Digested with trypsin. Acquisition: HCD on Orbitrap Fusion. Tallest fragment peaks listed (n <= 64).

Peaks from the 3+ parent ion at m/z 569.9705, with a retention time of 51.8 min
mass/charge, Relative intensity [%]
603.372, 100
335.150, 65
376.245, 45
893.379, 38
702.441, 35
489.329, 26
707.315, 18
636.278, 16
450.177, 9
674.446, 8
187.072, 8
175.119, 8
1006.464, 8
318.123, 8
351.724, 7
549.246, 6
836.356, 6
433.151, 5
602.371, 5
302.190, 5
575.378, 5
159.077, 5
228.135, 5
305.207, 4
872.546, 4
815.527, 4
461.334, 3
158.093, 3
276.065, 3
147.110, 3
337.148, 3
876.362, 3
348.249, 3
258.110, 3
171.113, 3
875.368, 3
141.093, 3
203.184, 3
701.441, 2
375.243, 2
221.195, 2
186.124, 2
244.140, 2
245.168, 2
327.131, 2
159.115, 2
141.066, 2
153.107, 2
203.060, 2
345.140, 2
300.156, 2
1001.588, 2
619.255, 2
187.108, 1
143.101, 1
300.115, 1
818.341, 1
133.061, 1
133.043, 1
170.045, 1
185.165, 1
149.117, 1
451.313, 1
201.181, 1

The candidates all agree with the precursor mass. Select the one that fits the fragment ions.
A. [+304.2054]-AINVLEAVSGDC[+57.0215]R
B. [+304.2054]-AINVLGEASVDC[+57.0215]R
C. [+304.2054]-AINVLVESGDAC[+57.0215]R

Option B: [+304.2054]-AINVLGEASVDC[+57.0215]R.

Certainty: 0.99
Fragment matches:
133.043,imm C(cam)
141.066,int(AS-H2O)
158.093,y1-NH3
159.077,int(AS)
171.113,int(LG)
175.119,y1
187.072,int(GE)
187.108,int(SV)
228.135,int(IN)
258.110,int(GEA)
276.065,int(DC[+57.0215])
300.156,int(LGE)
318.123,y2-NH3
335.150,y2
345.140,int(GEAS)
433.151,y3-NH3
450.177,y3
461.334,a2
489.329,b2
549.246,y4
575.378,a3
603.372,b3
619.255,y5-NH3
636.278,y5
674.446,a4
702.441,b4
707.315,y6
815.527,b5
818.341,y7-H2O
836.356,y7
872.546,b6
875.368,y8-H2O
893.379,y8
1001.588,b7
1006.464,y9